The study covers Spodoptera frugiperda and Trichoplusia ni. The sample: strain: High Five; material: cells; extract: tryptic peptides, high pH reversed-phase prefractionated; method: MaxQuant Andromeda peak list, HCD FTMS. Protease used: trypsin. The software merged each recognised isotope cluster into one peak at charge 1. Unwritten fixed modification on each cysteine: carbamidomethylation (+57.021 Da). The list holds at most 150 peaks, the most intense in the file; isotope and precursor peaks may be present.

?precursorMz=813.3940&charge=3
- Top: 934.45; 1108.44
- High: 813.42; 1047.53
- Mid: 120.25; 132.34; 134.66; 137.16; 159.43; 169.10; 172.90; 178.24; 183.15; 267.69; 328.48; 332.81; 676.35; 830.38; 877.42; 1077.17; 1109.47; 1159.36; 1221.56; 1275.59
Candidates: {"APIDGNFDYDLAVIGGGSGGLACAK": "highly likely"}
Chemical formula: C106H164N28O36S | Theoretical neutral mass: 2437.1584 Da | Precursor error: +0.7 ppm | Explained intensity: 57% | Backbone bonds with an ion: 8 of 24 | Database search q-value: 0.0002 | Measured neutral mass: 2437.160 Da | Residues the ladder does not order: A1-P2, I3-D8, Y9-D10, A12-V13, G16-S18, G19-K25
Assigned peaks: y7 at 676.35 | y10 at 877.42 | y11 at 934.45 | y12 at 1047.53 | b2 at 169.10 | b8 at 830.38 | b10 at 1108.44 | b11 at 1221.56